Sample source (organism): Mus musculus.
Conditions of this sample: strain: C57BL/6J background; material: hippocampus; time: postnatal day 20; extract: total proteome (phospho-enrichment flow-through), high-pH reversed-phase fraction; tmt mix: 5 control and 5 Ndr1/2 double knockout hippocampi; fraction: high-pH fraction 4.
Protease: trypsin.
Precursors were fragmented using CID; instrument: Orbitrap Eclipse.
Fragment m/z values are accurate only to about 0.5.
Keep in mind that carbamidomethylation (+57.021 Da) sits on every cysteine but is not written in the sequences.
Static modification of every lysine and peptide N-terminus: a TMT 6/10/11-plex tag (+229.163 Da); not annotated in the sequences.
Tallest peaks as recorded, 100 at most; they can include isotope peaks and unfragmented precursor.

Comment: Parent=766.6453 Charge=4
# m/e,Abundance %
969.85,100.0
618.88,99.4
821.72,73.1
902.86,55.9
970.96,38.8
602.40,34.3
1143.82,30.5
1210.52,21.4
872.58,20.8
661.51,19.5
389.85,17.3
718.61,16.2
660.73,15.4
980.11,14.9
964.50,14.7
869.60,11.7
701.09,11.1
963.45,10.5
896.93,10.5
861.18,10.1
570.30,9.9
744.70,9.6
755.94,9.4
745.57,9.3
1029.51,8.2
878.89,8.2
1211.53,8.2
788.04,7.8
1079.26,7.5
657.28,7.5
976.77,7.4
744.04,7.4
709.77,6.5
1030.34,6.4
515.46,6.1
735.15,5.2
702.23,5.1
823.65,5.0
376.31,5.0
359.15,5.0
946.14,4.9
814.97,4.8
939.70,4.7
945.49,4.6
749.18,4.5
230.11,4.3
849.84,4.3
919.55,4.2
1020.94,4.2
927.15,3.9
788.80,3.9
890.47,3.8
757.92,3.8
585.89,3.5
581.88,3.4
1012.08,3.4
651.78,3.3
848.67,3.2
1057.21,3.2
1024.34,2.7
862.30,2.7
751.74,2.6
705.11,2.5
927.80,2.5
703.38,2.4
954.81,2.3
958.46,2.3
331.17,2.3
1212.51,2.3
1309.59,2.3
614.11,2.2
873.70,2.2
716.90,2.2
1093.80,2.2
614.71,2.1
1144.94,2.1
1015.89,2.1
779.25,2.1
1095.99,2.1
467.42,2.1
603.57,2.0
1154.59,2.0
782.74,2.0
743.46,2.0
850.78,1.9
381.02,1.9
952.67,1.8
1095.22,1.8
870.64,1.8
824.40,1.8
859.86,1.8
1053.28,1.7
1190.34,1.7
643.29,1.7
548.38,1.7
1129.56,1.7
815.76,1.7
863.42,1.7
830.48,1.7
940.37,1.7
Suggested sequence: EAGDVCYADVYRDGTGVVEFVRK
Probability: 99%
PTMs: only the fixed ones
Molecular formula: C129[13C]8H213N33[15N]2O42S
Calculated monoisotopic mass: 3062.5537 Da
Error: -0.5 ppm
Explained intensity: 51%
Bond coverage: 14 of 22
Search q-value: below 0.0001
Order not shown by the fragments: G3-D4, A8-D9, Y11-R12, G14-G16, V18-E19, F20-R22
Matched peaks: 331.17 = a1, 376.31 = y1, 389.85 = y4++, 602.40 = b4, 603.57 = b4 isotope, 618.88 = y14+++, 660.73 = y10++, 701.09 = b5, 702.23 = b5 isotope, 718.61 = y11++, 814.97 = b12++, 821.72 = y19+++, 861.18 = b6, 862.30 = b6 isotope, 872.58 = b13++, 878.89 = y21+++, 890.47 = y5-NH3, 902.86 = y22+++, 980.11 = b16++, 1024.34 = b7, 1029.51 = b17++, 1143.82 = b19++, 1210.52 = b9, 1211.53 = b9 isotope, 1309.59 = b10